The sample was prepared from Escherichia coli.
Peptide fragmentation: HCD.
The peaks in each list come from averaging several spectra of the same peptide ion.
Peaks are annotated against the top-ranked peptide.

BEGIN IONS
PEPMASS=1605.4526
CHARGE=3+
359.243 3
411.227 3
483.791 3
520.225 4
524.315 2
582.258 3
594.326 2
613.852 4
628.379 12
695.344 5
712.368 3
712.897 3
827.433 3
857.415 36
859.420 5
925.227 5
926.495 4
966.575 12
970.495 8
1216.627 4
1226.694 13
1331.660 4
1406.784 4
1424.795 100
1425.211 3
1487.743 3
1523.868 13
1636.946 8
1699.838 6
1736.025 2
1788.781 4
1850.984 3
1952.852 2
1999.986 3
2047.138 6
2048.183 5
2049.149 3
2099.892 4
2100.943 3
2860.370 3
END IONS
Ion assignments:
y3 +AIR	359.243
y8	857.415
y9 +I	970.495
y11 +FV	1216.627
y12 +D	1331.660
y14 +GV	1487.743
y16 +PD	1699.838
y20-NH3	2100.943
Best candidate: IDADHEHIAIKEAN[Deamidated]NLGIPVFAIVDTN[Deamidated]SDPDGVDFVIPGNDDAIR
Confidence in the match: long shot
Alternative assignments: IDADHEHIAIKEANN[Deamidated]LGIPVFAIVDTN[Deamidated]SDPDGVDFVIPGNDDAIR (long shot); IDADHEHIAIKEAN[Deamidated]N[Deamidated]LGIPVFAIVDTNSDPDGVDFVIPGNDDAIR (long shot)